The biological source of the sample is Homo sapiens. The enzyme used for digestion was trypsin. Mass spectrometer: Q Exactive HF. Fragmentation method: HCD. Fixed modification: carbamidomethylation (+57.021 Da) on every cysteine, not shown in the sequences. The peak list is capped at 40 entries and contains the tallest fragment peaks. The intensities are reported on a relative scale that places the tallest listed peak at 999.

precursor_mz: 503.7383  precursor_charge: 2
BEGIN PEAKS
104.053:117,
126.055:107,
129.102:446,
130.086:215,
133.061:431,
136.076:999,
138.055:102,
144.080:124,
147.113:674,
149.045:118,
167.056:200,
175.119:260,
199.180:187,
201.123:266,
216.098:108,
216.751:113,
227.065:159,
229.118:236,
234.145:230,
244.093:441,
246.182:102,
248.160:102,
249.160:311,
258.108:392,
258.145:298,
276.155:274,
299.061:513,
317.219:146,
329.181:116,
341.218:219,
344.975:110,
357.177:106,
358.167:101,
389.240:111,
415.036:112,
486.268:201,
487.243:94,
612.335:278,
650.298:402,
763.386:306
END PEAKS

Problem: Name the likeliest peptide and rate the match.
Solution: DQLSDDVSK, probability 0.99

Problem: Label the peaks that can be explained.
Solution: {"y1-H2O": 129.102, "y1-NH3": 130.086, "y1": 147.113, "a2": 216.098, "b2-NH3": 227.065, "y2": 234.145, "b2": 244.093, "a3": 329.181, "b3": 357.177, "y6": 650.298, "y7": 763.386}

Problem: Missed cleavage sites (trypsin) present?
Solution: No, none.

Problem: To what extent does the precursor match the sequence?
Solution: m/z (calc) = 503.7380; error = +0.6 ppm.

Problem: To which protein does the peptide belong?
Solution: Secretogranin-2 (SCG2, P13521), residues 301 to 309.

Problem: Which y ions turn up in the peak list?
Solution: y1, y2, y6 and y7.